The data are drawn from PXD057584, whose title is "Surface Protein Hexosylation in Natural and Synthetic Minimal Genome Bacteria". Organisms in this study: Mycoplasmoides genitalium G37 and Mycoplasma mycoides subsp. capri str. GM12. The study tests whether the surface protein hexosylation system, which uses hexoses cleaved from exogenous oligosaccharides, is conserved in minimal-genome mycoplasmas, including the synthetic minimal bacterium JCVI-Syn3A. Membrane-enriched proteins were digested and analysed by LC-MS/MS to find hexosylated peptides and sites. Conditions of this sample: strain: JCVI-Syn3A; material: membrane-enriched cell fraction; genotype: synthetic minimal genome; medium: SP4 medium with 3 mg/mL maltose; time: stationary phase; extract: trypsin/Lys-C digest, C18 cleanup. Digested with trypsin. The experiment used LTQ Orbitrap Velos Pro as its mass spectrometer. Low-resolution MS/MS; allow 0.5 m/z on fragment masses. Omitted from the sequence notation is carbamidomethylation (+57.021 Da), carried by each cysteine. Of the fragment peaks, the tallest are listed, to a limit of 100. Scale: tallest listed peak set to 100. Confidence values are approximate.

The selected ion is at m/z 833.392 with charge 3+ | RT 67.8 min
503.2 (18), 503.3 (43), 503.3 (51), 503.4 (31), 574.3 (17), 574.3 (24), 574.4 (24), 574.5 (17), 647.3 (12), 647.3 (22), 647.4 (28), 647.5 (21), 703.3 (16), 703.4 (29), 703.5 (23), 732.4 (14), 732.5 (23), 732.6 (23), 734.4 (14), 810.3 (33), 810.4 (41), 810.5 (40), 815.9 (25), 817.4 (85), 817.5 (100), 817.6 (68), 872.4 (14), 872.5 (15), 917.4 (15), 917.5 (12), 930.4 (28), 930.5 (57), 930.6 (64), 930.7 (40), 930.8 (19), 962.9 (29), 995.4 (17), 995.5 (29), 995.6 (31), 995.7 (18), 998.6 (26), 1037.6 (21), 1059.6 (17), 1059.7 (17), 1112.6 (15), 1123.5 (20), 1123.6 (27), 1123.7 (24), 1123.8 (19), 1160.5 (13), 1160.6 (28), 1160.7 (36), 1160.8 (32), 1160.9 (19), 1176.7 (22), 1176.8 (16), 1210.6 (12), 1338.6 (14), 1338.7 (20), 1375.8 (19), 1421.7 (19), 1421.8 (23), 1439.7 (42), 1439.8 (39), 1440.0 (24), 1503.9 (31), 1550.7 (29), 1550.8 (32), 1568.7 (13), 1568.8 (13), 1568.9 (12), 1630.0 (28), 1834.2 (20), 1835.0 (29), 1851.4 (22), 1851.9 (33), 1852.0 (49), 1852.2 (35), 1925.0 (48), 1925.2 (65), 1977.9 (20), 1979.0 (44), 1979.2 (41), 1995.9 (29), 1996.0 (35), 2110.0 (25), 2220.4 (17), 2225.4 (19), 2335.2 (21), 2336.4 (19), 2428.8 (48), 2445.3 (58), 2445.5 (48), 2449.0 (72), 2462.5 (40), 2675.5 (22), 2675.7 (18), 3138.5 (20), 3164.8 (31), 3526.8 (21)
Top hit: FLEEQYGQQSQTELNEADIQK [firm]
Mods: none
Monoisotopic mass: 2497.1609 Da
Cleavages seen: 13 of 20
Protein: Large ribosomal subunit protein uL29 (rpmC, A0AAE2JTR1)
Residues: 99-119
Order not shown by the fragments: F1-Q5, G7-Q8, D18-I19, Q20-K21
Peak assignments: y4 = 503.3, y5 = 574.3, b5 = 647.4, y6 = 703.4, b6 = 810.4, y7 = 817.5, y16-H2O 2+ = 917.5, y8 = 930.6, b16 2+ = 962.9, b8 = 995.6, b17 2+ = 998.6, y9 = 1059.6, b19 2+ = 1112.6, b9 = 1123.6, y10 = 1160.7, b10 = 1210.6, b11 = 1338.7, y12 = 1375.8, b12-H2O = 1421.8, b12 = 1439.7, y13 = 1503.9, b13 = 1568.8, y16-NH3 = 1835.0, y16 = 1852.0, b16 = 1925.2, b17 = 1996.0, b20-NH3 = 2335.2, b20-NH3 iso1 = 2336.4